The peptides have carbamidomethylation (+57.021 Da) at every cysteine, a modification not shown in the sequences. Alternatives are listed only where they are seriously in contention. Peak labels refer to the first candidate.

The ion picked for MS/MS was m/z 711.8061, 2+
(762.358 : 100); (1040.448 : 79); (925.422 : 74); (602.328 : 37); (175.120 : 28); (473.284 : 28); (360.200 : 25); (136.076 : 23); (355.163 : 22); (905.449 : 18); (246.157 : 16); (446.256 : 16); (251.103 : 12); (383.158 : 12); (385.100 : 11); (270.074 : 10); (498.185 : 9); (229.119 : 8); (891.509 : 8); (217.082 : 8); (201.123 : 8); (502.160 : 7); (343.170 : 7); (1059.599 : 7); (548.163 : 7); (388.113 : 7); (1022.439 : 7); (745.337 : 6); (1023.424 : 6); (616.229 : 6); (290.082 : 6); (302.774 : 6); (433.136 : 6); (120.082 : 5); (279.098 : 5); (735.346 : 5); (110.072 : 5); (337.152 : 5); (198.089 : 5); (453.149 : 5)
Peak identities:
* 175.120 = y1 +R
* 246.157 = y2 +A
* 360.200 = y3 +N
* 473.284 = y4 +L
* 602.328 = y5 +E
* 762.358 = y6 +C
* 925.422 = y7 +Y
* 1040.448 = y8 +D
* 270.074 = b3 +N(-17.03)GD
* 383.158 = b4 +I
* 498.185 = b5 +D
* 343.170 = y3-17
* 745.337 = y6-17
* 1022.439 = y8-18
* 1023.424 = y8-17
* 355.163 = a4
* 201.123 = int. DI-28
* 229.119 = int. DI
* 251.103 = int. DY-28
* 279.098 = int. DY
* 290.082 = int. CE
* 136.076 = imm Y
Likeliest peptide: N(-17.03)GDIDYCELNAR (70%)
Measured neutral mass: 1421.598 Da

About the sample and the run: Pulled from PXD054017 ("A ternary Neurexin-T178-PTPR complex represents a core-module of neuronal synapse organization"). The study's record names Mus musculus and Rattus norvegicus. Cleaved with trypsin. Peptides were fragmented with HCD.